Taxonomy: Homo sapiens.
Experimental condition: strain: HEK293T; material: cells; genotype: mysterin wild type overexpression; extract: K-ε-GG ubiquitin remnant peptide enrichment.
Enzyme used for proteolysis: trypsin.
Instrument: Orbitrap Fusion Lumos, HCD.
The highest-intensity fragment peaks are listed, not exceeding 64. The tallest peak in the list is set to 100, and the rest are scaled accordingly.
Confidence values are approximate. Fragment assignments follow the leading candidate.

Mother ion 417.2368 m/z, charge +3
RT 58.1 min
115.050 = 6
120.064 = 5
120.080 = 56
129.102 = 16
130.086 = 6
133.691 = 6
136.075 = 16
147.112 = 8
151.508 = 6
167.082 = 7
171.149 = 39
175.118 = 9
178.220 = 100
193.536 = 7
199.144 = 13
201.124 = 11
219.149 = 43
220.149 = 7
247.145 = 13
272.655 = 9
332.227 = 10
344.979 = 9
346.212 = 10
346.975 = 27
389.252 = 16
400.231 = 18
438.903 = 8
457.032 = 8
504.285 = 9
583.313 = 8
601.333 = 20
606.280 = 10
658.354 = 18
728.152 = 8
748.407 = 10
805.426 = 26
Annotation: 147.112 -> y1 +K, 389.252 -> y2 +K[GG], 504.285 -> y3 +D, 601.333 -> y4 +P, 658.354 -> y5 +G, 805.426 -> y6 +F, 199.144 -> b2 +VV, 346.212 -> b3 +F, 129.102 -> y1-18, 130.086 -> y1-17, 583.313 -> y4-18, 171.149 -> a2, 120.080 -> imm F
Match: VVFVFGPDK[GG]K (almost certain)
PTMs: a diglycine remnant of ubiquitin on K9
Calculated mass: 1248.6867 Da
Precursor mass error: +1.5 ppm
Bond coverage: 8 of 9
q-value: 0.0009
Protein match: Peroxiredoxin-6 (PRDX6, P30041)
Species: Homo sapiens
Observed mass: 1248.689 Da
Order not fixed by the main ion series: none